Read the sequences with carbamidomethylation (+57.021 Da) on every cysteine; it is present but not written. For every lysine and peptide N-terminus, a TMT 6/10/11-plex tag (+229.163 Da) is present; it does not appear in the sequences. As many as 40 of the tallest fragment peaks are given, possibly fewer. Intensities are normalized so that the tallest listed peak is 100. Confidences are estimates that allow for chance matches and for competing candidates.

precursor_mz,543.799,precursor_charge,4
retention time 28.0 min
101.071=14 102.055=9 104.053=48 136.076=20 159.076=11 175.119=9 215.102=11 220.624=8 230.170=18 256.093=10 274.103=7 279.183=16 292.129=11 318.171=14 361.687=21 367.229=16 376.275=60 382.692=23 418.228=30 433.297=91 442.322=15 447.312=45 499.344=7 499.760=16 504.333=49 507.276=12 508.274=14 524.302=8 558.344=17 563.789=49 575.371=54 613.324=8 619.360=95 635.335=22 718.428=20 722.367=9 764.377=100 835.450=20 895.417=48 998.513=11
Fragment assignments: 101.071: imm. Q, 102.055: imm. E, 136.076: imm. Y, 230.170: cleaved tag, 256.093: internal-GDT-H2O, 274.103: internal-GDT, 361.687: b(4)^2, 367.229: b(1), 376.275: y(1), 418.228: b(5)^2, 447.312: y(2), 499.760: b(6)^2, 558.344: y(3)-NH3, 563.789: b(7)^2, 575.371: y(3), 613.324: b(8)^2, 722.367: b(4), 835.450: b(5), 998.513: b(6)
Putative IDs:
#1 HPEEIYQVGDTVQAK [near certain, 99%]
Modifications: only the fixed ones
Calculated mass: 2171.1628 Da
Intensity explained: 41%
Bonds covered: 9 of 14
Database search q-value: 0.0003
Species: Oceanidesulfovibrio marinus
Observed mass: 2171.167 Da

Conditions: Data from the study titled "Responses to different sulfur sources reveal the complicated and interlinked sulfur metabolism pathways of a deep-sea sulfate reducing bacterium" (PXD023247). This one is from Oceanidesulfovibrio marinus. Conditions of this sample: run type: fraction series; strain: CS1; material: cells. Proteolysis: trypsin. Fragmentation was carried out by HCD, with Q Exactive Plus as the instrument.